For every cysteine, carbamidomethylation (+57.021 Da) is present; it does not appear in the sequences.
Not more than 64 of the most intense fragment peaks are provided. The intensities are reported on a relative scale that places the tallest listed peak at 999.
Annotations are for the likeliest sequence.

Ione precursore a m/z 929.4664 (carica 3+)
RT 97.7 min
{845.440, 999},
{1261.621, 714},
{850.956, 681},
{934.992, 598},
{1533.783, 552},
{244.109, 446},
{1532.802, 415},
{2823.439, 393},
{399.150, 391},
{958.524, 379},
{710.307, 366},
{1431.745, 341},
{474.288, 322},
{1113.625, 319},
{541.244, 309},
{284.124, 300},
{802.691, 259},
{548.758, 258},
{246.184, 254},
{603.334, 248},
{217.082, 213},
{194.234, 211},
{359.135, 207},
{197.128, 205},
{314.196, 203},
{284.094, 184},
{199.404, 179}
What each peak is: DT internal at 217.082; b2 at 244.109; y2 at 246.184; b3 at 359.135; y4 at 474.288; b5-H2O at 541.244; y5 at 603.334; y8 at 845.440; y9 at 958.524; y12 at 1261.621; y14 at 1431.745; y15 at 1532.802
Candidate peptides:
  GWDTVEENPLLTGLSDTINGAEDLVK (prob. 0.90)
Monoisotopic mass: 2785.3658 Da; Bond coverage: 10 of 25; Residues the ladder does not order: G1-W2, T4-L11, G13-L14, S15-T17, N19-A21, D23-L24, V25-K26

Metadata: Enzymatic digestion was performed using trypsin. Tandem mass spectra were obtained by HCD.